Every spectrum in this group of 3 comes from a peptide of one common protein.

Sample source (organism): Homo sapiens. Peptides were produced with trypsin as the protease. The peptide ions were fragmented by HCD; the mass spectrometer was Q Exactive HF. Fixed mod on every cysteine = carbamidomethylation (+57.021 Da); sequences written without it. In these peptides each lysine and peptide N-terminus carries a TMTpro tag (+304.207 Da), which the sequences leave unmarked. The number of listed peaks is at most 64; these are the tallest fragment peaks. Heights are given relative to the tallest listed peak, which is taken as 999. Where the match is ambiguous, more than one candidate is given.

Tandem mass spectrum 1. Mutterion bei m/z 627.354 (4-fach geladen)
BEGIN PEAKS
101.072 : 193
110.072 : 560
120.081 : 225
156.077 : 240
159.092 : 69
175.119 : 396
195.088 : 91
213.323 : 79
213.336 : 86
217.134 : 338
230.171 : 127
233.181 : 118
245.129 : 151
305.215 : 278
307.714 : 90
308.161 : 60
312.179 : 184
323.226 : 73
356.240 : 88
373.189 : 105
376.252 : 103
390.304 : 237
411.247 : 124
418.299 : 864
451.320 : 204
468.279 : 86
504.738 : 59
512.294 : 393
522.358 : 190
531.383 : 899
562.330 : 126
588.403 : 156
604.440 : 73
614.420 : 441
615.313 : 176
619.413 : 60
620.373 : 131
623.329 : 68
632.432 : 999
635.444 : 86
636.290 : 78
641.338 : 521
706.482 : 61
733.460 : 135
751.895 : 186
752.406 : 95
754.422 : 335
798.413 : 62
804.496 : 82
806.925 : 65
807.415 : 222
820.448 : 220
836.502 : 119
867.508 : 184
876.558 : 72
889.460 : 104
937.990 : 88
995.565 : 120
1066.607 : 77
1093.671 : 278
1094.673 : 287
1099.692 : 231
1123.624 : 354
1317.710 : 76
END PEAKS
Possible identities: {"ILTPFQGQGHGAQLLETVHR": "very high, 99%"}
Matched peaks: 632.432 (b3), 531.383 (b2), 418.299 (b1), 110.072 (immonium H), 641.338 (y5), 614.420 (b3-H2O), 175.119 (y1), 512.294 (y4), 1123.624 (y10), 217.134 (int(PF-CO)), 754.422 (y6), 305.215 (whole tag), 390.304 (a1), 120.081 (immonium F), 807.415 (y15-NH3++), 820.448 (b13++), 101.072 (immonium Q), 751.895 (y14++), 312.179 (y2), 867.508 (y7), 245.129 (int(PF)), 411.247 (y3), 995.565 (y8), 373.189 (int(PFQ)), 889.460 (y16++), 195.088 (int(GH)), 937.990 (y17++), 1066.607 (y9), 1317.710 (y12), 604.440 (a3), 876.558 (b5), 623.329 (y5-H2O), 806.925 (y15-H2O++)

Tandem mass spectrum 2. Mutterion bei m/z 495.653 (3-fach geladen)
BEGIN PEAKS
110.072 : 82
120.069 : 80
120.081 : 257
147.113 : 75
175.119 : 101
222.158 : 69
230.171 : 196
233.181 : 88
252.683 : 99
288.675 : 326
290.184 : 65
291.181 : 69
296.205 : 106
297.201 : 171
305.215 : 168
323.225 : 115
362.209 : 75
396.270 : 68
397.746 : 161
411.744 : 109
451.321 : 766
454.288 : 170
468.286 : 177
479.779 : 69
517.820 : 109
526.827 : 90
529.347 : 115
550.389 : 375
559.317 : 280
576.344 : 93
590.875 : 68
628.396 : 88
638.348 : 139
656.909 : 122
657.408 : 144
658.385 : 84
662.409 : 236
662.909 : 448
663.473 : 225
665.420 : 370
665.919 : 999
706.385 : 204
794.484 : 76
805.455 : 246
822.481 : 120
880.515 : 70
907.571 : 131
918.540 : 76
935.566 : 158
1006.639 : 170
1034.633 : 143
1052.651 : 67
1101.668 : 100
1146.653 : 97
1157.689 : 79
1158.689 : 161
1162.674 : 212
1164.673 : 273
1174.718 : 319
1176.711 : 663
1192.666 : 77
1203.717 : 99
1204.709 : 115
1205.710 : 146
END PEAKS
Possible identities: {"RDFVLVK": "high, 95%"}
Matched peaks: 451.321 (y1), 550.389 (y2), 288.675 (b2++), 559.317 (b2-NH3), 120.081 (immonium F), 805.455 (b4-NH3), 663.473 (y3), 706.385 (b3-NH3), 468.286 (b5++), 1006.639 (a6), 305.215 (whole tag), 935.566 (b5), 1034.633 (b6), 907.571 (a5), 822.481 (b4), 411.744 (b4++), 517.820 (b6++), 576.344 (b2), 794.484 (a4), 918.540 (b5-NH3), 362.209 (b3++)

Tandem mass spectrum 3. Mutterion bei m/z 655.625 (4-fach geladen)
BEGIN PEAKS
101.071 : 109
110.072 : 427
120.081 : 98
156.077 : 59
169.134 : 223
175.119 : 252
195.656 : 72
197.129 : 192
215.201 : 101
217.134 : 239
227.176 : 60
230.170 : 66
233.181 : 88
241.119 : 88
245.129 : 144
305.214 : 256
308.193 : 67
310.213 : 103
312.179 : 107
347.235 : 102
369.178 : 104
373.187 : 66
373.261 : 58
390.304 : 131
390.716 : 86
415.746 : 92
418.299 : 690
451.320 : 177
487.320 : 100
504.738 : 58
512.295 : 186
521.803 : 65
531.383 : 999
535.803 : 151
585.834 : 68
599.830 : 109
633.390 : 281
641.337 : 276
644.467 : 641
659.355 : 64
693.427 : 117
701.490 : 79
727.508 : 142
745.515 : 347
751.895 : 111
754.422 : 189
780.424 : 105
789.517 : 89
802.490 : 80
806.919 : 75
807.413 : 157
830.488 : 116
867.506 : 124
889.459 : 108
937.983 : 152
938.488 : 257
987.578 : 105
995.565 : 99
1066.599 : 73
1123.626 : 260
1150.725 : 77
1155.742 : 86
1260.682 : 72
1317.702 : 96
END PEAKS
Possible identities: {"LILTPFQGQGHGAQLLETVHR": "very high, 99%"}
Matched peaks: 531.383 (b2), 418.299 (b1), 644.467 (b3), 110.072 (immonium H), 745.515 (b4), 641.337 (y5), 1123.626 (y10), 938.488 (y17++ iso1), 305.214 (whole tag), 175.119 (y1), 217.134 (int(PF-CO)), 754.422 (y6), 512.295 (y4), 807.413 (y15-NH3++), 937.983 (y17++), 245.129 (int(PF)), 727.508 (b4-H2O), 390.304 (a1), 867.506 (y7), 751.895 (y14++), 101.071 (immonium Q), 889.459 (y16++), 312.179 (y2), 995.565 (y8), 120.081 (immonium F), 1317.702 (y12), 806.919 (y15-H2O++), 1066.599 (y9), 1260.682 (y11), 373.187 (int(PFQ)), 659.355 (y12++), 227.176 (int(IL))

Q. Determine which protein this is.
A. Histone acetyltransferase type B catalytic subunit (HAT1, O14929).

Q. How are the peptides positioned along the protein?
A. LILTPFQGQGHGAQLLETVHR (242-262), ILTPFQGQGHGAQLLETVHR (243-262), RDFVLVK (286-292).

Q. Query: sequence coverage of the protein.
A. The coverage comes to 28 of 419 residues, or 7%.